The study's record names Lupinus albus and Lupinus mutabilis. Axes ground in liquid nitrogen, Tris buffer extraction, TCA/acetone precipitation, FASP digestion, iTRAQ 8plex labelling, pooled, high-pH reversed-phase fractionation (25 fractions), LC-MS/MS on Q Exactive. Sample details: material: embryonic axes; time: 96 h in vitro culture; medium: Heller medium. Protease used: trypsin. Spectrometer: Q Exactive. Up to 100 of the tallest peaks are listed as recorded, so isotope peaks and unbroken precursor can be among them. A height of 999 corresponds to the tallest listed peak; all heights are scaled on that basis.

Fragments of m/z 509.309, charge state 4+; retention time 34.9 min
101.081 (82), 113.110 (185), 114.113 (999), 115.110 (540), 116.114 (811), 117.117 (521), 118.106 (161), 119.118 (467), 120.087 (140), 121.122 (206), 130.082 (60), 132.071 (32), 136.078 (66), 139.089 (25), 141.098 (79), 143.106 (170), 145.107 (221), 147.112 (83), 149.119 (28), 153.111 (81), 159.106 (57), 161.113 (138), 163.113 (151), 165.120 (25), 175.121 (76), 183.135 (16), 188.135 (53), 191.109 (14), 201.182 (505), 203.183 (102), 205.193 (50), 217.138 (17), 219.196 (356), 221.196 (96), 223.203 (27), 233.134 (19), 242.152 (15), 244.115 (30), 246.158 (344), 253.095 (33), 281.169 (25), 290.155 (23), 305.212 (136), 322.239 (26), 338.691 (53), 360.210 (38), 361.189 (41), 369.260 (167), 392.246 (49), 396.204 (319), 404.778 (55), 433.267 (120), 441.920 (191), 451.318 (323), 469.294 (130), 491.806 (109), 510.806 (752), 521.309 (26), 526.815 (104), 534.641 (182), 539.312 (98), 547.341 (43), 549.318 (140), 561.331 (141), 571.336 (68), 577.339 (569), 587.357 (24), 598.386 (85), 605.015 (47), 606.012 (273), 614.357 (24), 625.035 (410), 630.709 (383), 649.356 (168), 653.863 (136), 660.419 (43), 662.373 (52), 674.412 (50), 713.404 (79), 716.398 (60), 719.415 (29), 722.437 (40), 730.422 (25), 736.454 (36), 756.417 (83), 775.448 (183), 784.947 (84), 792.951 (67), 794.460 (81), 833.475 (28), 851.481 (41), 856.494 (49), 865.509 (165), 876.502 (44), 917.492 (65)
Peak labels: 451.318 y1 | 598.386 y2 | 491.806 y5++ | 549.318 y6++ | 649.356 y8++ | 369.260 b1++ | 404.778 b2++ | 526.815 b4++ | 662.373 b6++ | 441.920 b6+++ | 653.863 b6-NH3++ | 305.212 cleaved tag | 113.110 tag reporter | 114.113 tag reporter | 115.110 tag reporter | 116.114 tag reporter | 117.117 tag reporter | 118.106 tag reporter | 119.118 tag reporter | 121.122 tag reporter
Rank 1: [iTRAQ8plex]-K[iTRAQ8plex]AEDRDLFK[iTRAQ8plex] (high, 99%)
Mods: an iTRAQ 8-plex tag on the N-terminus, an iTRAQ 8-plex tag on K1 and an iTRAQ 8-plex tag on K9
Theoretical neutral mass: 2033.2038 Da
Explained intensity: 40%
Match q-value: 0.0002
Precursor neutral mass: 2033.207 Da